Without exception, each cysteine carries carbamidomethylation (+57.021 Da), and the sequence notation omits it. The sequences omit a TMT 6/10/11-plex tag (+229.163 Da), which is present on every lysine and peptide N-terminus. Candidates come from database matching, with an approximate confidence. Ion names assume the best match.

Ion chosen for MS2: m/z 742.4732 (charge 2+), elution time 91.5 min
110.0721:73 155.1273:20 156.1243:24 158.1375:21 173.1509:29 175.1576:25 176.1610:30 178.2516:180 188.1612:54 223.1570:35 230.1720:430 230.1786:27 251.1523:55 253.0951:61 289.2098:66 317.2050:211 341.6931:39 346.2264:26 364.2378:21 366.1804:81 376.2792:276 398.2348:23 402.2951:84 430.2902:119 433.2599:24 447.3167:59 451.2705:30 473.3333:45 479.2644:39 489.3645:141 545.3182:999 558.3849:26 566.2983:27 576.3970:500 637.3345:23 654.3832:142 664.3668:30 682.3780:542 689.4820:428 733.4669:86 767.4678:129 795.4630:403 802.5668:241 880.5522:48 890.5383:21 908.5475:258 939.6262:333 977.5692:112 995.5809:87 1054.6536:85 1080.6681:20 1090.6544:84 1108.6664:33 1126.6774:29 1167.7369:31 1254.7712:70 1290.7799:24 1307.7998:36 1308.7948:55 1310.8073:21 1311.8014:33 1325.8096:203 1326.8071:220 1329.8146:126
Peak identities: 545.3182: b3; 682.3780: b4; 576.3970: y3; 230.1720: intact tag; 689.4820: y4; 795.4630: b5; 939.6262: y6; 376.2792: y1; 908.5475: b6; 802.5668: y5; 317.2050: b1; 654.3832: a4; 489.3645: y2; 767.4678: a5; 430.2902: b2; 977.5692: b7-H2O; 995.5809: b7; 733.4669: parent-H2O++; 1054.6536: y7; 1090.6544: b8-H2O; 402.2951: a2; 366.1804: int LDH; 110.0721: imm(H); 289.2098: a1; 253.0951: int DH; 251.1523: int HL; 880.5522: a6; 341.6931: b4++; 479.2644: int LDHL; 223.1570: int HL-CO; 1108.6664: b8; 1167.7369: y8; 664.3668: b4-H2O; 451.2705: int HLIS; 558.3849: y3-H2O; 398.2348: b5++; 890.5383: b6-H2O; 364.2378: int HLI; 1080.6681: a8
Top candidate: SLDHLISLK - almost certain
Modified residues: only the fixed ones
Formula: C62[13C]8H120N14[15N]2O18
Calculated monoisotopic mass: 1482.9176 Da
Precursor error: +9.6 ppm
Backbone bonds with an ion: 8 of 8
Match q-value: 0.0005
Residues the ladder does not order: none

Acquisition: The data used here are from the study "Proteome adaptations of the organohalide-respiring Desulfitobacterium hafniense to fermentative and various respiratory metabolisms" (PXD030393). This one is from Desulfitobacterium hafniense DCB-2. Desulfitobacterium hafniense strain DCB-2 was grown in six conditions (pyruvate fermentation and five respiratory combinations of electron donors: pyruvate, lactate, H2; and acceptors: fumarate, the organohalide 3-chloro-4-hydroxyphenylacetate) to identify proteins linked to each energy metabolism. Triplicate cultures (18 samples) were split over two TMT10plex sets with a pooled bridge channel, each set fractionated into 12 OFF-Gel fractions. Sample details: strain: DCB-2; material: cells; extract: OFF-Gel peptide fraction; fraction: 09. The proteins had been digested by trypsin. MS instrument: Orbitrap Fusion Lumos | fragmentation: HCD.